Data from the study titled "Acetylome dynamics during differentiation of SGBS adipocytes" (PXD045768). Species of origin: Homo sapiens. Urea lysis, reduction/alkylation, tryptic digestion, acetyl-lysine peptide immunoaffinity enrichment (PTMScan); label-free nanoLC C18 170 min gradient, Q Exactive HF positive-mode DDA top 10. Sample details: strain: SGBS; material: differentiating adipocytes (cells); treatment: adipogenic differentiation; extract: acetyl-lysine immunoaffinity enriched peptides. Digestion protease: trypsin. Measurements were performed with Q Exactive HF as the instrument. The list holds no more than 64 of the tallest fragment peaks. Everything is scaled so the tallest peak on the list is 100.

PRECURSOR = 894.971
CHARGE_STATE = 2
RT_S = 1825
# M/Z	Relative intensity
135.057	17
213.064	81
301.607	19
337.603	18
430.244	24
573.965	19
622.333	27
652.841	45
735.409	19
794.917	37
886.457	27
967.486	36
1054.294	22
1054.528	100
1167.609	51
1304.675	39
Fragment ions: y4 at 430.244 | y9 at 967.486 | y10 +S at 1054.528 | y11 +I at 1167.609 | y12 +H at 1304.675 | y12^2 at 652.841 | y16^2 at 794.917 | b7 at 622.333 | b8 +I at 735.409 | precursor-17^2 at 886.457
Shortlist:
* TVAGGVHISGLHTESAPR (prob. 90%)
Elemental formula: C76H125N25O25
Calculated monoisotopic mass: 1787.9278 Da
Bond coverage: 6 of 17
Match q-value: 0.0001
Protein's organism: Homo sapiens
Precursor neutral mass: 1787.927 Da